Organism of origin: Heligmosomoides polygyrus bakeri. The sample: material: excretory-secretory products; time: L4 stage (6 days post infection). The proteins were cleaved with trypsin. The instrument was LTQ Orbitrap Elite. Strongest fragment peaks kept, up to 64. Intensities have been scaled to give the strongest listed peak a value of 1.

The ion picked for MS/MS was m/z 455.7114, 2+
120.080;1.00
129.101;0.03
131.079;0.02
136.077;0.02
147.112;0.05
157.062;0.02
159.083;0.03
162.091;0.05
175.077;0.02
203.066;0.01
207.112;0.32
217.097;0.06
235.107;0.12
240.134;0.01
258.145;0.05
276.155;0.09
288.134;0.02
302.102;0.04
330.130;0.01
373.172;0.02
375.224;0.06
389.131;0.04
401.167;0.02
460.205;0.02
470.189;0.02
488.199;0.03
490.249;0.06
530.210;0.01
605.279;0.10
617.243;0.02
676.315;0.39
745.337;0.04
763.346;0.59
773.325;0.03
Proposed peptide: FSADDVEK
Conf.: 99%
Modifications: none; Explained intensity: 90%; Measured neutral mass: 909.408 Da; Residues whose order the peaks leave open: none
Matched peaks: 120.080 immonium F, 129.101 y1-H2O+, 147.112 y1+, 207.112 a2+, 217.097 b2-H2O+, 235.107 b2+, 258.145 y2-H2O+, 276.155 y2+, 288.134 b3-H2O+, 330.130 internal-DDV, 373.172 y7-H2O++, 375.224 y3+, 389.131 internal-SADD, 401.167 internal-ADDV, 490.249 y4+, 605.279 y5+, 676.315 y6+, 745.337 y7-H2O+, 763.346 y7+